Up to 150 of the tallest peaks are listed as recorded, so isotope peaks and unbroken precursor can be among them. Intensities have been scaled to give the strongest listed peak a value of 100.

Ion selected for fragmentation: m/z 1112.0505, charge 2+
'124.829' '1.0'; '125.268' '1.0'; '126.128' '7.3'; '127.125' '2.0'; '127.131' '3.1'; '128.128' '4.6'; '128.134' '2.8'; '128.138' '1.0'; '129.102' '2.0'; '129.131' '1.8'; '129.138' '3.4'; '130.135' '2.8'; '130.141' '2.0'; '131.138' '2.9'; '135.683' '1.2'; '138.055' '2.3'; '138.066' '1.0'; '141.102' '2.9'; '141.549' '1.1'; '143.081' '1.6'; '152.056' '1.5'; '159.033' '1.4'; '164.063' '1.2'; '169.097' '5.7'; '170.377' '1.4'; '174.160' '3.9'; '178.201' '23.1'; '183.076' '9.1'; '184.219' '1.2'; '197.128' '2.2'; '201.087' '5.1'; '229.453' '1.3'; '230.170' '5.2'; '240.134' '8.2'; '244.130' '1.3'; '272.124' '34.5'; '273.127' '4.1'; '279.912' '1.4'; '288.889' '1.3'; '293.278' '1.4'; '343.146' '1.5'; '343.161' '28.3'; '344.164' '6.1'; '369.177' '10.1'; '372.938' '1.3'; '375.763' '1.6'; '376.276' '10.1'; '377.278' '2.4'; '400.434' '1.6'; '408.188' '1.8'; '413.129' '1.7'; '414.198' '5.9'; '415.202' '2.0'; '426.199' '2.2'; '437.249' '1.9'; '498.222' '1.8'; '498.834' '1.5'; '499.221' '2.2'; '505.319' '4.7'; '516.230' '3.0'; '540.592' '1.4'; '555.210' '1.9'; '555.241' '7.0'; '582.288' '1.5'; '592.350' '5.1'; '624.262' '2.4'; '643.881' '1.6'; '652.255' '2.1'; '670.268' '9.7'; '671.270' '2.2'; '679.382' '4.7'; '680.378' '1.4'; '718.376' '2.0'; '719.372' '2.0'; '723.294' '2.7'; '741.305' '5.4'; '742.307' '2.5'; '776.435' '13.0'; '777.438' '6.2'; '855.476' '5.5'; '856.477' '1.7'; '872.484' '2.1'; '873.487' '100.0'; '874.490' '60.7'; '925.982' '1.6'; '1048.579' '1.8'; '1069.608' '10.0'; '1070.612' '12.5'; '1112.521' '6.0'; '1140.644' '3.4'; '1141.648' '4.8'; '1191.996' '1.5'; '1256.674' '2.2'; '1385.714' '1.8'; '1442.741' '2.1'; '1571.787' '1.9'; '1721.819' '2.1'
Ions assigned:
ion	m/z
reporter ion	126.128
reporter ion	127.125
reporter ion	127.131
reporter ion	128.128
reporter ion	128.134
reporter ion	128.138
reporter ion	129.131
reporter ion	129.138
reporter ion	130.135
reporter ion	130.141
reporter ion	131.138
internal AP-CO	141.102
internal AA	143.081
internal AP	169.097
b2-H2O	183.076
internal PV	197.128
b2	201.087
whole tag	230.170
internal AAP	240.134
a3	244.130
b3	272.124
b3+i	273.127
b4	343.161
b4+i	344.164
internal PAAE	369.177
y1	376.276
y1+i	377.278
b5	414.198
b5+i	415.202
internal PAAEG	426.199
internal PPSSE	498.222
y2	505.319
internal PAAEGE	555.241
b7	582.288
y3	592.350
y4	679.382
y5	776.435
y5+i	777.438
y6-H2O	855.476
y6-H2O+i	856.477
y6	873.487
y6+i	874.490
y8	1069.608
y8+i	1070.612
y9	1140.644
Rank 1: (ac)-SAAAAPAAEGEDAPVPPSSEK(tmt)
Match probability: 0.99
Modified residues: acetylation on the N-terminus and a TMT 6/10/11-plex tag on K21
Explained intensity: 76%
Bonds covered: 13 of 20
Source protein: Protein DEK (Dek, Q7TNV0)
Position in protein: 2-22
Residues the ladder does not order: S1-A2, P6-A7, A8-D12, P14-V15

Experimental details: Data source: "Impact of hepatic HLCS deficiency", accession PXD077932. The sample was obtained from Mus musculus. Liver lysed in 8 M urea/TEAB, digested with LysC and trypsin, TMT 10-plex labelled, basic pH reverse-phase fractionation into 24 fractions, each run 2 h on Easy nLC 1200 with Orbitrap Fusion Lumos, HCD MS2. Recorded for this sample: run type: fraction series; material: liver; genotype: Hlcs floxed; time: 24 h fasted; tmt mix: eGFP-injected control and iCre-injected Hlcs liver knockout; fraction: 19. Peptides were produced with trypsin as the protease. Fragmentation: HCD; instrument: Orbitrap Fusion Lumos.